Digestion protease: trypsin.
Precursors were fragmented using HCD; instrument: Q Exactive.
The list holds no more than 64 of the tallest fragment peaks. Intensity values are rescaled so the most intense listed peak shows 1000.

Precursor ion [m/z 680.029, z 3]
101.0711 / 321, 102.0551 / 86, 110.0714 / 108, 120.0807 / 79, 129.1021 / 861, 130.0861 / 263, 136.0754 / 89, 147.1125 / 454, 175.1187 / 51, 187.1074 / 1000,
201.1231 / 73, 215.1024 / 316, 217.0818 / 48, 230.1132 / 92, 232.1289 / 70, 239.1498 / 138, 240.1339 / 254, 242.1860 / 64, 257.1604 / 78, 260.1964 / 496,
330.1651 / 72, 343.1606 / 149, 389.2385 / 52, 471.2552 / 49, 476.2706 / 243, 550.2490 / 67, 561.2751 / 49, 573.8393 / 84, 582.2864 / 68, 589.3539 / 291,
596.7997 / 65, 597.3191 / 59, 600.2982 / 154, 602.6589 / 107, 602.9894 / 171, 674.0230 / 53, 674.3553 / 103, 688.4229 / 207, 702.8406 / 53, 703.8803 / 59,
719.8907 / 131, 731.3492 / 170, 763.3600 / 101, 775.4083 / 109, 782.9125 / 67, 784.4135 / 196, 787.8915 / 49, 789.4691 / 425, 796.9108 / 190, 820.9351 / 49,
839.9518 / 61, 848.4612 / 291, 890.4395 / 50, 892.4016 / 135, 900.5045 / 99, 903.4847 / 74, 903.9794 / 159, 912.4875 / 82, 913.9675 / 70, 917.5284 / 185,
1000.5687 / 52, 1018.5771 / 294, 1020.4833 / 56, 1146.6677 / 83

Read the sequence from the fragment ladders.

The precursor ion at m/z 680.029 carries charge 3+, so its neutral mass is 2037.065 Da.

y series, read from the C-terminus, starting from water plus a proton (19.018):
y1 147.1125: +128.0947 = K
y2 260.1964: +113.0839 = L/I
y3 389.2385: +129.0421 = E
y4 476.2706: +87.0321 = S
y5 589.3539: +113.0833 = L/I
y6 688.4229: +99.0690 = V
y7 789.4691: +101.0462 = T
y8 917.5284: +128.0593 = Q
y9 1018.5771: +101.0487 = T
y10 1146.6677: +128.0906 = K
Last y ion to MH+: 891.40 = an unresolved gap

b ions read from the N-terminal end; the starting point is a proton (1.007):
b2 215.1024: +214.0951 = a gap that fits D + V (order open)
b3 343.1606: +128.0582 = Q
b4 471.2552: +128.0946 = K
b5 600.2982: +129.0430 = E
b6 763.3600: +163.0618 = Y
b7 892.4016: +129.0416 = E

What the steps support is {214.0951}QKEYEKTQTVLSELK; they leave the rest open. L = Leu or Ile.

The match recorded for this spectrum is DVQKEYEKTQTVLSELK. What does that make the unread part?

214.0951 = DV (calculated 214.095)
Total: 2037.063 Da calculated, 2037.065 Da from the precursor.

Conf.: firm, 99%
Fragment matches: 187.1074 (a(2)), 129.1021 (y(1)-H2O), 260.1964 (y(2)), 147.1125 (y(1)), 789.4691 (y(7)), 101.0711 (Q immonium), 215.1024 (b(2)), 1018.5771 (y(9)), 589.3539 (y(5)), 848.4612 (y(14)++), 130.0861 (y(1)-NH3), 476.2706 (y(4)), 688.4229 (y(6)), 784.4135 (y(13)++), 917.5284 (y(8)), 903.9794 (y(15)-NH3++), 600.2982 (b(5)), 343.1606 (b(3)), 892.4016 (b(7)), 719.8907 (y(12)++), 775.4083 (y(13)-H2O++), 674.3553 (prec-NH3+++), 763.3600 (b(6)), 900.5045 (y(8)-NH3), 230.1132 (int TQ), 136.0754 (Y immonium), 102.0551 (E immonium), 573.8393 (y(10)++), 1146.6677 (y(10)), 912.4875 (y(15)++), 257.1604 (int QK), 903.4847 (y(15)-H2O++), 201.1231 (int TV), 330.1651 (int LSE), 582.2864 (b(5)-H2O), 550.2490 (int KEYE), 242.1860 (y(2)-H2O), 839.9518 (y(14)-NH3++), 674.0230 (prec-H2O+++), 389.2385 (y(3)), 1000.5687 (y(9)-H2O), 471.2552 (b(4)), 561.2751 (b(9)++), 217.0818 (int SE)